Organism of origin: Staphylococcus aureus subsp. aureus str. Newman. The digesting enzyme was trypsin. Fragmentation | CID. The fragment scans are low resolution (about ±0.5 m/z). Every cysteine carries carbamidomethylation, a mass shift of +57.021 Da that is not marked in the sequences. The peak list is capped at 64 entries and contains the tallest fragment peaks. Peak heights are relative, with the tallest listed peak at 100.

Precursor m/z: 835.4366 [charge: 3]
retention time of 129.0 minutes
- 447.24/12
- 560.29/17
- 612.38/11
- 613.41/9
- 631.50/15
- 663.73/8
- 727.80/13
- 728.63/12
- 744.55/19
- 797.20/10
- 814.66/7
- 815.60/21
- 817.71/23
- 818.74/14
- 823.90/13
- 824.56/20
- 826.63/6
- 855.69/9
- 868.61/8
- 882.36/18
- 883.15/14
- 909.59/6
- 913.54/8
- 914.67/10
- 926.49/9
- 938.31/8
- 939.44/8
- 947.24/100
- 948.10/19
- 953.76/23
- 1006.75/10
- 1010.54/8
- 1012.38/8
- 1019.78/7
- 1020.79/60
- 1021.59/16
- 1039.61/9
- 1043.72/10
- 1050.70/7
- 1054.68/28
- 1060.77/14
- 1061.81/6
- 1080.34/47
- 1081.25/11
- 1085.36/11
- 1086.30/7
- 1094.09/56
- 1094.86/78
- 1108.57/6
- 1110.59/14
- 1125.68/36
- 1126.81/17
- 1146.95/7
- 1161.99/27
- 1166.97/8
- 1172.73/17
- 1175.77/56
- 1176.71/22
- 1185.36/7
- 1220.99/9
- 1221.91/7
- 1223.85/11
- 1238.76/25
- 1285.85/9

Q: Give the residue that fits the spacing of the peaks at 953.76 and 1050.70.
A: The two peaks differ by 96.94; this matches proline (P), residue mass 97.05.

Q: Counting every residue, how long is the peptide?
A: 20 amino acid residues.

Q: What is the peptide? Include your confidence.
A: R[Label:13C(6)15N(4)]LGFENGEVFR[Label:13C(6)15N(4)]EPLVEFFYK[Label:13C(6)15N(2)]
P(correct): 99%

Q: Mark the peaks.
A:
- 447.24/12 y3-H2O+
- 560.29/17 unknown
- 612.38/11 y4+
- 613.41/9 unknown
- 631.50/15 unknown
- 663.73/8 b11++
- 727.80/13 b12++
- 728.63/12 unknown
- 744.55/19 unknown
- 797.20/10 unknown
- 814.66/7 unknown
- 815.60/21 unknown
- 817.71/23 unknown
- 818.74/14 unknown
- 823.90/13 unknown
- 824.56/20 unknown
- 826.63/6 unknown
- 855.69/9 unknown
- 868.61/8 unknown
- 882.36/18 b15++
- 883.15/14 unknown
- 909.59/6 unknown
- 913.54/8 b8+
- 914.67/10 unknown
- 926.49/9 unknown
- 938.31/8 unknown
- 939.44/8 unknown
- 947.24/100 b16++
- 948.10/19 unknown
- 953.76/23 y7+
- 1006.75/10 unknown
- 1010.54/8 unknown
- 1012.38/8 b9+
- 1019.78/7 unknown
- 1020.79/60 b17++
- 1021.59/16 unknown
- 1039.61/9 unknown
- 1043.72/10 unknown
- 1050.70/7 y8+
- 1054.68/28 unknown
- 1060.77/14 unknown
- 1061.81/6 unknown
- 1080.34/47 unknown
- 1081.25/11 unknown
- 1085.36/11 unknown
- 1086.30/7 unknown
- 1094.09/56 b18++
- 1094.86/78 unknown
- 1108.57/6 unknown
- 1110.59/14 unknown
- 1125.68/36 unknown
- 1126.81/17 unknown
- 1146.95/7 unknown
- 1161.99/27 unknown
- 1166.97/8 unknown
- 1172.73/17 unknown
- 1175.77/56 b19++
- 1176.71/22 unknown
- 1185.36/7 unknown
- 1220.99/9 unknown
- 1221.91/7 unknown
- 1223.85/11 unknown
- 1238.76/25 unknown
- 1285.85/9 unknown

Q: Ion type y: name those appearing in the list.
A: y4, y7 and y8.

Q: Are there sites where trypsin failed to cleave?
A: Missed sites: 0.